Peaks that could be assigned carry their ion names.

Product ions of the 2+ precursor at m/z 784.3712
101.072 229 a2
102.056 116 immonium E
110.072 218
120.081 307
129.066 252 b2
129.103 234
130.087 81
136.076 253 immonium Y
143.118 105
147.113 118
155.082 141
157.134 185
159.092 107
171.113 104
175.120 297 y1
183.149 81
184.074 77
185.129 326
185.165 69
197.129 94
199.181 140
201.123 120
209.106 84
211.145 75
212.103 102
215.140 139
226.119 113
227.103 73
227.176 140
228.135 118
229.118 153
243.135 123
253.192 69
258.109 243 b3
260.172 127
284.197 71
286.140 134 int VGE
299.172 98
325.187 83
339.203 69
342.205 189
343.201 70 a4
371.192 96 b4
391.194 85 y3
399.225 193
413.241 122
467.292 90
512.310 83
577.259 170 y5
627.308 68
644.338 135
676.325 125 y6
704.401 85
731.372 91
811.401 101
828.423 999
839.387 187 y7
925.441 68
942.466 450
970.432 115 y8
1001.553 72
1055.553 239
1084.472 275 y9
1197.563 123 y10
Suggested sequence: GAELLNMYVGESER, probability 0.99
PTMs: none
Elemental formula: C66H106N18O24S
Theoretical neutral mass: 1566.7348 Da
Precursor error: -4.4 ppm
Intensity explained: 28%
Observed mass: 1566.728 Da
Order taken from the database: G1-A2, G10-E11, S12-E13

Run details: This sample is of Neurospora crassa origin. Sample details: strain: FGSC 2489; genotype: wild type; medium: Vogel's salts, pre-grown on 2% sucrose; treatment: cellobiose; dose: 0.5%; time: 2 minute. Digestion enzyme: trypsin. Spectra from Q Exactive.